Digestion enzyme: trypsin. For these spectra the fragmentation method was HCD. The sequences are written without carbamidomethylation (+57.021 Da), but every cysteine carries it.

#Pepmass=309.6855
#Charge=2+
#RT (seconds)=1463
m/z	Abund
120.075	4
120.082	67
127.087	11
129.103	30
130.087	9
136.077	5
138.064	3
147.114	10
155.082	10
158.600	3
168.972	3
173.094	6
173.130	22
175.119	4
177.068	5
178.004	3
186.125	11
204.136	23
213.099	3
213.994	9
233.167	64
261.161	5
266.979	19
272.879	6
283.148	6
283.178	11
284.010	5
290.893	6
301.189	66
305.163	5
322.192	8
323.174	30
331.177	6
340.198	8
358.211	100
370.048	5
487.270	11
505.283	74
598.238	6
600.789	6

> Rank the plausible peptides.
IFGPGK
Confidence in the match: 0.95

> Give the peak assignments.
120.08 F immonium, 127.09 internal GP-CO, 129.10 y1-H2O, 130.09 y1-NH3, 147.11 y1, 155.08 internal GP, 186.13 y2-H2O, 204.14 y2, 233.17 a2, 261.16 b2, 283.18 y3-H2O, 301.19 y3, 340.20 y4-H2O, 358.21 y4, 505.28 y5

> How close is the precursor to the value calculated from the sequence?
m/z (calc) = 309.6841; error = +4.4 ppm.